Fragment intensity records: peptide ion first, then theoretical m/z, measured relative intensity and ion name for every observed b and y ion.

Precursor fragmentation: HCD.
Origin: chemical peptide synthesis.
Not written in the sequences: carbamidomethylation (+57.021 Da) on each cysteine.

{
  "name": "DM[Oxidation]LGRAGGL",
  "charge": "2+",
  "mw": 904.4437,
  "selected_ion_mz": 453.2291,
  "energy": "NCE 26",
  "mz": [132.102, 189.123, 263.070, 317.182, 359.171, 376.154, 387.682, 395.716, 473.283, 530.305, 589.276, 643.389, 660.313, 717.335, 774.356],
  "i": [6, 5, 47, 1, 1, 5, 2, 4, 3, 73, 3, 100, 3, 5, 8],
  "label": ["y1", "y2", "b2", "y4", "b7++", "b3", "b8++", "y8++", "y5", "y6", "b5", "y7", "b6", "b7", "b8"]
}

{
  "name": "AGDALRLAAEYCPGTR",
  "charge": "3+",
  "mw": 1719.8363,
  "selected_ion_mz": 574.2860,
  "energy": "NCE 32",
  "mz": [129.066, 175.119, 215.624, 244.093, 292.661, 295.639, 315.130, 333.188, 349.203, 377.171, 384.722, 420.240, 428.214, 430.241, 484.762, 566.293, 584.315, 590.271, 647.322, 697.399, 703.864, 739.383, 753.335, 768.436, 796.896, 825.407, 839.473, 882.377, 953.415, 968.516, 1024.452, 1131.579, 1137.536, 1291.610],
  "i": [8, 13, 12, 11, 4, 6, 3, 8, 2, 2, 4, 3, 1, 100, 3, 2, 8, 31, 8, 7, 17, 21, 27, 15, 25, 25, 17, 8, 9, 34, 2, 12, 1, 2],
  "label": ["b2", "y1", "y4++", "b3", "b6++", "y5++", "b4", "y3", "b7++", "y6++", "b8++", "b9++", "b5", "y4", "b10++", "b11++", "b6", "y5", "y11++", "b7", "y12++", "y13++", "y6", "b8", "y14++", "y15++", "b9", "y7", "y8", "b10", "y9", "b11", "y10", "b12"]
}

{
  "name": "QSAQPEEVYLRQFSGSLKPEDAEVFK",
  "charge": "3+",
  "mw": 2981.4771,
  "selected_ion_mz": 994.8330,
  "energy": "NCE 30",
  "mz": [147.113, 216.098, 287.135, 294.181, 393.250, 415.194, 522.292, 593.329, 708.356, 934.452, 1057.549, 1062.547, 1138.071, 1145.547, 1284.653, 1348.682, 1384.201],
  "i": [14, 29, 51, 23, 9, 17, 6, 26, 6, 69, 11, 14, 9, 9, 100, 9, 11],
  "label": ["y1", "b2", "b3", "y2", "y3", "b4", "y4", "y5", "y6", "y8", "y18++", "y9", "b20++", "b10", "y22++", "y23++", "y24++"]
}

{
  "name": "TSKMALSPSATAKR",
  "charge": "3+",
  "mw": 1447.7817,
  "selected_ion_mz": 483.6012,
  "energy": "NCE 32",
  "mz": [175.119, 189.087, 238.153, 273.672, 303.214, 317.182, 360.191, 365.714, 374.251, 408.718, 409.230, 448.222, 465.772, 475.299, 519.260, 546.336, 566.811, 630.858, 632.344, 633.368, 719.376, 730.421, 817.453, 903.460, 930.537, 1001.574, 1132.614],
  "i": [23, 8, 5, 9, 7, 8, 5, 100, 16, 4, 28, 8, 7, 43, 15, 52, 16, 10, 17, 78, 20, 85, 23, 2, 4, 4, 2],
  "label": ["y1", "b2", "y4++", "y5++", "y2", "b3", "b7++", "y7++", "y3", "b8++", "y8++", "b4", "y9++", "y4", "b5", "y5", "y11++", "y12++", "b6", "y6", "b7", "y7", "y8", "b9", "y9", "y10", "y11"]
}

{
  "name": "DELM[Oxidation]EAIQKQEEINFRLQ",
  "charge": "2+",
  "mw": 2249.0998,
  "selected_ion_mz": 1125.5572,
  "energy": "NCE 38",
  "mz": [147.076, 245.077, 260.160, 358.161, 416.262, 505.196, 563.330, 634.239, 652.852, 677.373, 705.276, 773.423, 790.457, 808.941, 919.500, 1048.542, 1176.601, 1304.696, 1432.754, 1545.838, 1616.875],
  "i": [8, 100, 8, 69, 16, 25, 18, 14, 5, 31, 13, 7, 38, 3, 31, 41, 55, 43, 28, 6, 2],
  "label": ["y1", "b2", "y2", "b3", "y3", "b4", "y4", "b5", "y10++", "y5", "b6", "y12++", "y6", "y13++", "y7", "y8", "y9", "y10", "y11", "y12", "y13"]
}

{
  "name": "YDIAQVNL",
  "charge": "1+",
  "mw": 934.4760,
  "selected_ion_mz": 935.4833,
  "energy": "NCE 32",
  "mz": [246.145, 279.098, 345.213, 392.182, 463.219, 473.272, 591.277, 690.346],
  "i": [19, 66, 10, 100, 61, 8, 44, 18],
  "label": ["y2", "b2", "y3", "b3", "b4", "y4", "b5", "b6"]
}